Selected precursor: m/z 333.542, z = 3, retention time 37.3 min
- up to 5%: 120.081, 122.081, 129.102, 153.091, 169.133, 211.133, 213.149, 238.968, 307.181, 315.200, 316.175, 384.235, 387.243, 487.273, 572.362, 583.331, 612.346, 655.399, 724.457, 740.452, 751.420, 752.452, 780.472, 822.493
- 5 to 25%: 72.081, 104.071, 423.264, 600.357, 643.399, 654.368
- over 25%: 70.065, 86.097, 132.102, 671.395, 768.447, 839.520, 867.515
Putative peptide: RSRSLAPVL
Estimated confidence: 99%
Modified residues: none
Theoretical neutral mass: 997.6033 Da
Cleavages seen: 5 of 8
Protein: Complement receptor type 2 (CR2, P20023)
Protein positions: 969-977
Taxon: Homo sapiens
Peak assignments:
70.065  P immonium
72.081  V immonium
86.097  L/I immonium
132.102  y1+
487.273  b4+
572.362  a5+
583.331  b5-NH3+
600.357  b5+
643.399  a6+
654.368  b6-NH3+
671.395  b6+
740.452  a7+
751.420  b7-NH3+
768.447  b7+
839.520  a8+
867.515  b8+

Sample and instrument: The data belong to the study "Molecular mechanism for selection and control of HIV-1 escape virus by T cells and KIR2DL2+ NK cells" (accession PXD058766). The study's record names Homo sapiens and Human immunodeficiency virus 1. Conditions of this sample: strain: CD4.221-C*12:02; material: B lymphoblastoid cells; treatment: HIV-1 NL4-3 PolV472A infection; genotype: virus Pol V472A mutant; time: 3 days post infection; extract: HLA class I peptides (W6/32 immunoprecipitation); fraction: odd fraction pool. Digestion enzyme: none used. MS/MS acquired on Q Exactive HF.